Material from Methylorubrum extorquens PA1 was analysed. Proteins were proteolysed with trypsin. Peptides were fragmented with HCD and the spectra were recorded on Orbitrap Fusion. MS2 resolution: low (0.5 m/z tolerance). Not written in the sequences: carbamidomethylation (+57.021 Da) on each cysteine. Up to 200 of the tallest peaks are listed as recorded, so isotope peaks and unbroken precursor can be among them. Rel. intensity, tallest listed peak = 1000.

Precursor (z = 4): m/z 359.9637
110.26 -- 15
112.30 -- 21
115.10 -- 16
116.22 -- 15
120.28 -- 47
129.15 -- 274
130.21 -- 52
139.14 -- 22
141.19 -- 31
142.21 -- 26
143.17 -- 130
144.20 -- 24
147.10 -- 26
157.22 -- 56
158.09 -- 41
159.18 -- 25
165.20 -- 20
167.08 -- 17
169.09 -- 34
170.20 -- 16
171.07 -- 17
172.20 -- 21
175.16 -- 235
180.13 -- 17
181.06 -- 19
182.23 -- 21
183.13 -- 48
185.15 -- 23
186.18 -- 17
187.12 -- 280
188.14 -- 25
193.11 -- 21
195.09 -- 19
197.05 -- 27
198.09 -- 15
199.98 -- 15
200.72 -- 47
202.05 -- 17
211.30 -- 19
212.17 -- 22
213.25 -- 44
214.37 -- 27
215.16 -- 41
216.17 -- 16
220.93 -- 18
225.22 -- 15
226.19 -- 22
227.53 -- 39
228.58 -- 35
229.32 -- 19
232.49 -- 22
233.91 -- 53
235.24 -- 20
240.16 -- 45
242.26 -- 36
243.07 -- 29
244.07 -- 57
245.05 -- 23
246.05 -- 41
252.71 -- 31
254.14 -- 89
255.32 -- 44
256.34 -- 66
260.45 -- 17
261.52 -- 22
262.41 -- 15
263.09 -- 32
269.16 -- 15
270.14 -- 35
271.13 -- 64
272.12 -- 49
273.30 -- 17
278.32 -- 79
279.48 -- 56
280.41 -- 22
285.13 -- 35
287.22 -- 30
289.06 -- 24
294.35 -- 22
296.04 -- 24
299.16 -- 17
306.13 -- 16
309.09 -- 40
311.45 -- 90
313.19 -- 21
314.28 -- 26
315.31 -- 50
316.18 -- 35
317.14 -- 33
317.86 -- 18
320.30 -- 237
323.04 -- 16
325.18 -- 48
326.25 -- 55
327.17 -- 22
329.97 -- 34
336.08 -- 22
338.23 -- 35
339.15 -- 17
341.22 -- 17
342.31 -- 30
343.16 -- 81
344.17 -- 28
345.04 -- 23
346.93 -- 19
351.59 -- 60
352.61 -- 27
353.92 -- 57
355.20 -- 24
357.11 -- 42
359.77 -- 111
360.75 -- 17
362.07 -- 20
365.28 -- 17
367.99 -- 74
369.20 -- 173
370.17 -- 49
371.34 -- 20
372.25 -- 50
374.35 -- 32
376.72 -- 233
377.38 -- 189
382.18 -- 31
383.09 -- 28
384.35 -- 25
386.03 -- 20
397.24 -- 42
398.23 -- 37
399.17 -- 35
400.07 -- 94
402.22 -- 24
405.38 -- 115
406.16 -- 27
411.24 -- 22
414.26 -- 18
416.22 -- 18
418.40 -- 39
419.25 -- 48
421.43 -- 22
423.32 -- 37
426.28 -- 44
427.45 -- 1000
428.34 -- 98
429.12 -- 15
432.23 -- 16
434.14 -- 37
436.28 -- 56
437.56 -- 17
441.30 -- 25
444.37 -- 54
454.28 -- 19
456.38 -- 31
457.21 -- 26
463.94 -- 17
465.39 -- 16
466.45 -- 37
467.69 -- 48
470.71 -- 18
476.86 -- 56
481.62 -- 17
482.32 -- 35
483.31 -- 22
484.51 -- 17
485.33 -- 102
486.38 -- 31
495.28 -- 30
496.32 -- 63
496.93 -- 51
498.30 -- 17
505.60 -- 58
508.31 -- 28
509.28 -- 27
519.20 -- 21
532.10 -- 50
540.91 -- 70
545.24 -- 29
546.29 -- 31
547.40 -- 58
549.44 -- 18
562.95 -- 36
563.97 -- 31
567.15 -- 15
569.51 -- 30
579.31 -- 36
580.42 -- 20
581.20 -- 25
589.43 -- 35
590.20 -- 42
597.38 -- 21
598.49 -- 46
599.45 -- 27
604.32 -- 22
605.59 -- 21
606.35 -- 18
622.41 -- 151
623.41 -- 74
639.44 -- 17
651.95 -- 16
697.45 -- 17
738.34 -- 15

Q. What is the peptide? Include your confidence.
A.
* LKDAGVTINRPPR | 99%

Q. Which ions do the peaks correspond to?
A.
y(7)++ 427.45
y(5)++ 320.30
y(1) 175.16
y(6)++ 376.72
y(3) 369.20
y(5)-NH3 622.41
b(5) 485.33
b(8)++ 400.07
y(2)-H2O 254.14
b(7)++ 343.16
y(5)-NH3 M+1 623.41
y(3) M+1 370.17
b(2) 242.26
b(5) M+1 486.38